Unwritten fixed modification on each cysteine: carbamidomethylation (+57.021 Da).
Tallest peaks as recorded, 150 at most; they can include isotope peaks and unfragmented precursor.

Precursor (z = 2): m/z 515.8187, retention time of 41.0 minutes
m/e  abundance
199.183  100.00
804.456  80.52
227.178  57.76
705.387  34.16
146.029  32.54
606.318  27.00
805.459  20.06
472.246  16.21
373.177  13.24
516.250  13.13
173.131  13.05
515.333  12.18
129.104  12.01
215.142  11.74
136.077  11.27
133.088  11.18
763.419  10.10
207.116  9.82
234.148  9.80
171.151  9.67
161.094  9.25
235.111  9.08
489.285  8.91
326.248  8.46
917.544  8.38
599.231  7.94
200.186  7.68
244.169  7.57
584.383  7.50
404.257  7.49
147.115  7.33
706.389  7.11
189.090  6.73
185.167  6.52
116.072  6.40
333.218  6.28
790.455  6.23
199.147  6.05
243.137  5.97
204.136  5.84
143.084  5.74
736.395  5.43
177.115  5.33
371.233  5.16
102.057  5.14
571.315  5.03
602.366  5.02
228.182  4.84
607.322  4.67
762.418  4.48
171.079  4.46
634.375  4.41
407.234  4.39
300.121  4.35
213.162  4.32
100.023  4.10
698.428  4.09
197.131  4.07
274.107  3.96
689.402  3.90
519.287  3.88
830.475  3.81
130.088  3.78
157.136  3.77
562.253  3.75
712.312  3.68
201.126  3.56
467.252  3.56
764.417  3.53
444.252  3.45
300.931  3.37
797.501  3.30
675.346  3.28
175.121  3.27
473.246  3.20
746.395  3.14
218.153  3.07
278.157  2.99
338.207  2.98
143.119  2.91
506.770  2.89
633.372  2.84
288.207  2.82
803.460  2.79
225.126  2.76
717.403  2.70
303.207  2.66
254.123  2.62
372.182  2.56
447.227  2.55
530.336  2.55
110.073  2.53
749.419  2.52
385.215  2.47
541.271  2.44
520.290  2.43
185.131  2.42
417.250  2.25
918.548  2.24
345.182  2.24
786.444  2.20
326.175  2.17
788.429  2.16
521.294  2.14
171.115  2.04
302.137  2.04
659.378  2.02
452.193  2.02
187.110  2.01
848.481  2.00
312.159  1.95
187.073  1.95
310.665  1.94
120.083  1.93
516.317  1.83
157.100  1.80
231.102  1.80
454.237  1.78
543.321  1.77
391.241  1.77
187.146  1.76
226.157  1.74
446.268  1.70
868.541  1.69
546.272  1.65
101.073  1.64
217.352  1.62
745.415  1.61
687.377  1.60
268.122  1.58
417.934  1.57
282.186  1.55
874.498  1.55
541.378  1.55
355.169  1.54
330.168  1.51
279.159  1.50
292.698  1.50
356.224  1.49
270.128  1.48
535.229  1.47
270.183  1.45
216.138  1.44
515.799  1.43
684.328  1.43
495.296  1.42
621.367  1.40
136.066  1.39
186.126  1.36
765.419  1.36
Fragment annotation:
  147.115 y1
  234.148 y2
  333.218 y3
  404.257 y4
  519.287 y5
  606.318 y6
  705.387 y7
  804.456 y8
  917.544 y9
  227.178 b2
  326.248 b3
  129.104 y1-H2O
  130.088 y1-NH3
  216.138 y2-H2O
  687.377 y7-H2O
  786.444 y8-H2O
  199.183 a2
  143.119 internal AV-CO
  171.115 internal AV
  171.151 internal VV-CO
  185.167 internal IV-CO
  187.073 internal DA
  187.110 internal VS
  199.147 internal VV
  213.162 internal IV
  274.107 internal SDA
  302.137 internal VSD
  373.177 internal VSDA
  200.186 a2 iso1
  228.182 b2 iso1
  520.290 y5 iso1
  607.322 y6 iso1
  706.389 y7 iso1
  805.459 y8 iso1
  918.548 y9 iso1
Candidate peptides:
* IIVVSDAVSK (almost certain, 99%)
Monoisotopic mass: 1029.6070 Da
Precursor error: +15.4 ppm
Matched intensity: 50%
Backbone bonds with an ion: 9 of 9
Protein's organism: Carnobacterium maltaromaticum
Neutral mass: 1029.623 Da
Order not shown by the fragments: none
Probable second peptide in the scan: YAVNPAIVGK [z=2] - y2 204.136, b2 235.111, y3 303.207, y6 584.383, y7 698.428, y8 797.501, y9 868.541

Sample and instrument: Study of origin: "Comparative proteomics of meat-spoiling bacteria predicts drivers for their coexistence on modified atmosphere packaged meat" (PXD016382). Proteins were digested with trypsin. Fragmentation was carried out by HCD, with Q Exactive HF-X as the instrument.